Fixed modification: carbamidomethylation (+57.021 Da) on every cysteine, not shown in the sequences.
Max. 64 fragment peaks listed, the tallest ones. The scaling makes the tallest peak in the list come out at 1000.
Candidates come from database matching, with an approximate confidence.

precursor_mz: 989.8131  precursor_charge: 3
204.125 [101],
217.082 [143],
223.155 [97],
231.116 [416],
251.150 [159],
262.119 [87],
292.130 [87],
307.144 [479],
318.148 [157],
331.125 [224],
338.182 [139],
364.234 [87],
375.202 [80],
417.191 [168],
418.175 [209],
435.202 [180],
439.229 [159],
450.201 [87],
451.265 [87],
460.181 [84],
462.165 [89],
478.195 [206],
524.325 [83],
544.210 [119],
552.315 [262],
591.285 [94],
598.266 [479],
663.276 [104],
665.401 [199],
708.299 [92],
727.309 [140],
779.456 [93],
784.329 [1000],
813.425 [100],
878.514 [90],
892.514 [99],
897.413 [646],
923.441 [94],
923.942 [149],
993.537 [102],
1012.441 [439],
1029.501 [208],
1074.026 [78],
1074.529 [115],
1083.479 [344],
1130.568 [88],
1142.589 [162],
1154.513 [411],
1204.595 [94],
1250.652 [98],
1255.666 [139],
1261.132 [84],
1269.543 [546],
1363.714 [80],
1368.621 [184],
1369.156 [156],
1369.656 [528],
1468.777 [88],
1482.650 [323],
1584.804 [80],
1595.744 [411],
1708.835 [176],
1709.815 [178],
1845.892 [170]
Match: VMSENFLTSIHILNVDAADIGEYQCK, 99%
Calculated monoisotopic mass: 2966.4154 Da
Precursor error: +0.7 ppm
Intensity explained: 75%
Bond coverage: 20 of 25
Measured neutral mass: 2966.417 Da
Residues the ladder does not order: V1-M2, N5-F6, T8-I10, C25-K26
Assigned peaks:
204.125 [101] unassigned,
217.082 [143] internal SE,
223.155 [97] internal IH-CO,
231.116 [416] b2,
251.150 [159] internal IH,
262.119 [87] internal NF,
292.130 [87] internal YQ,
307.144 [479] y2,
318.148 [157] b3,
331.125 [224] internal SEN,
338.182 [139] internal SIH,
364.234 [87] internal IHI,
375.202 [80] internal NFL,
417.191 [168] y3-H2O,
418.175 [209] y3-NH3,
435.202 [180] y3,
439.229 [159] internal TSIH,
450.201 [87] unassigned,
451.265 [87] internal SIHI,
460.181 [84] unassigned,
462.165 [89] internal MSEN,
478.195 [206] internal SENF,
524.325 [83] unassigned,
544.210 [119] b5-NH3,
552.315 [262] unassigned,
591.285 [94] unassigned,
598.266 [479] y4,
663.276 [104] unassigned,
665.401 [199] unassigned,
708.299 [92] b6,
727.309 [140] y5,
779.456 [93] unassigned,
784.329 [1000] y6,
813.425 [100] unassigned,
878.514 [90] unassigned,
892.514 [99] unassigned,
897.413 [646] y7,
923.441 [94] y16^2,
923.942 [149] y16^2 iso1,
993.537 [102] unassigned,
1012.441 [439] y8,
1029.501 [208] unassigned,
1074.026 [78] y19^2,
1074.529 [115] y19^2 iso1,
1083.479 [344] y9,
1130.568 [88] y20^2,
1142.589 [162] unassigned,
1154.513 [411] y10,
1204.595 [94] unassigned,
1250.652 [98] unassigned,
1255.666 [139] unassigned,
1261.132 [84] y22^2,
1269.543 [546] y11,
1363.714 [80] unassigned,
1368.621 [184] y12,
1369.156 [156] y24^2,
1369.656 [528] unassigned,
1468.777 [88] unassigned,
1482.650 [323] y13,
1584.804 [80] unassigned,
1595.744 [411] y14,
1708.835 [176] y15,
1709.815 [178] unassigned,
1845.892 [170] y16

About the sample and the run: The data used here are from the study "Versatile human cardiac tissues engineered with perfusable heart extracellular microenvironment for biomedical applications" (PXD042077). The sample derives from Sus scrofa domesticus. Sample details: material: decellularized heart extracellular matrix hydrogel. The digestion used trypsin. Instrument = Q Exactive HF; fragmentation = HCD.